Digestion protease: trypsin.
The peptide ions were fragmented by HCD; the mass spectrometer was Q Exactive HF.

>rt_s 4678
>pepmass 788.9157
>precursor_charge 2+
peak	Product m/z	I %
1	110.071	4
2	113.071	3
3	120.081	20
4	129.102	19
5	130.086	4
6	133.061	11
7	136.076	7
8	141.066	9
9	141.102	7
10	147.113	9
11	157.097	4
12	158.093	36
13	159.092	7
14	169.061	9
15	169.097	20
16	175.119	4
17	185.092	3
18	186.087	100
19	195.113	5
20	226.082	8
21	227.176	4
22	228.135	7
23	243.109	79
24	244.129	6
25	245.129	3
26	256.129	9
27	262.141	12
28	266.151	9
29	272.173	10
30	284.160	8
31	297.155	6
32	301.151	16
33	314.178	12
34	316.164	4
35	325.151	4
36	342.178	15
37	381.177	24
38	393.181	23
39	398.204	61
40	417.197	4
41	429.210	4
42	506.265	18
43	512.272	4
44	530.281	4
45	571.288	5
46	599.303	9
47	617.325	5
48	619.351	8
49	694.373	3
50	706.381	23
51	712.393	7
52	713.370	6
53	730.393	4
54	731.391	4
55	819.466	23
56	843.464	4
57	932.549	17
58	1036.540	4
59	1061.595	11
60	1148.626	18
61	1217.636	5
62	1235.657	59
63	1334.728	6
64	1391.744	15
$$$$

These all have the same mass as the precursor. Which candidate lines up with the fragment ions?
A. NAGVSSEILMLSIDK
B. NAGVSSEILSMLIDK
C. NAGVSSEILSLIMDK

Answer: C
b and y ions with a match: 14 for A, 15 for B and 17 for C.

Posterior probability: 99%
Ions assigned: b2 at 186.087; b3 at 243.109; y11 at 1235.657; a2 at 158.093; y6 at 706.381; y7 at 819.466; y3 at 393.181; y1-H2O at 129.102; y10 at 1148.626; y4 at 506.265; y8 at 932.549; y13 at 1391.744; b4 at 342.178; y2 at 262.141; y9 at 1061.595; b2-NH3 at 169.061; y1 at 147.113; y5 at 619.351; b3-NH3 at 226.082; internal AGV at 228.135; y12 at 1334.728; y2-H2O at 244.129; y11-H2O at 1217.636; internal SSEI at 417.197; b5 at 429.210; internal IL at 227.176; internal GV at 157.097; y1-NH3 at 130.086; b4-NH3 at 325.151